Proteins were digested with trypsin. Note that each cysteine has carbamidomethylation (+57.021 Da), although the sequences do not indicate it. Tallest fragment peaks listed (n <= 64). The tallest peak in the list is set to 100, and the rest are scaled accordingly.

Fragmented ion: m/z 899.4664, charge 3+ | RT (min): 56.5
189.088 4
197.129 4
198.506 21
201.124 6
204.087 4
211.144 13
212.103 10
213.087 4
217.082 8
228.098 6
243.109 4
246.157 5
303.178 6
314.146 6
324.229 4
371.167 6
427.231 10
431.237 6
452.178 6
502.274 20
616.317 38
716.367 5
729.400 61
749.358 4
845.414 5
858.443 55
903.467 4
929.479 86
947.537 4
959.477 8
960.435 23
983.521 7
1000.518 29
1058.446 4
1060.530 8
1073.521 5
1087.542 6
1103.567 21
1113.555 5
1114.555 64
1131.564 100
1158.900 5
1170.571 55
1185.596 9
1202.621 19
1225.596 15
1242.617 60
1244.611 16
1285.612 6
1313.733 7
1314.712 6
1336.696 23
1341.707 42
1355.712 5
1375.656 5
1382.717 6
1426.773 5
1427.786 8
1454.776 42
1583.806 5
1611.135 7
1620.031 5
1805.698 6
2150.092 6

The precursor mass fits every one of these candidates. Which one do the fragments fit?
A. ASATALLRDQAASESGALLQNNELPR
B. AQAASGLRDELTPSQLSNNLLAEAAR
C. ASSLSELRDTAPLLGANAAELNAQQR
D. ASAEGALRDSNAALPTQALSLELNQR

Pick C, ASSLSELRDTAPLLGANAAELNAQQR. b and y ions matched to peaks: 1 for A, 1 for B, 17 for C and 1 for D.

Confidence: high, 99%
Labelled peaks: {"b11+": 1131.564, "y8+": 929.479, "y10+": 1114.555, "y6+": 729.400, "y12+": 1242.617, "y7+": 858.443, "b14+": 1454.776, "b13+": 1341.707, "y5+": 616.317, "y9+": 1000.518, "a11+": 1103.567, "y4+": 502.274, "y12-NH3+": 1225.596, "internal PL": 211.144, "internal LNAQ": 427.231, "y11+": 1185.596, "internal SE": 217.082, "b9+": 959.477, "b10+": 1060.530, "y3+": 431.237, "internal SL": 201.124, "internal NAQ": 314.146, "y2+": 303.178, "b3-H2O+": 228.098, "b11-H2O+": 1113.555, "y13+": 1355.712, "internal PLL": 324.229, "internal SE-CO": 189.088, "internal GAN": 243.109}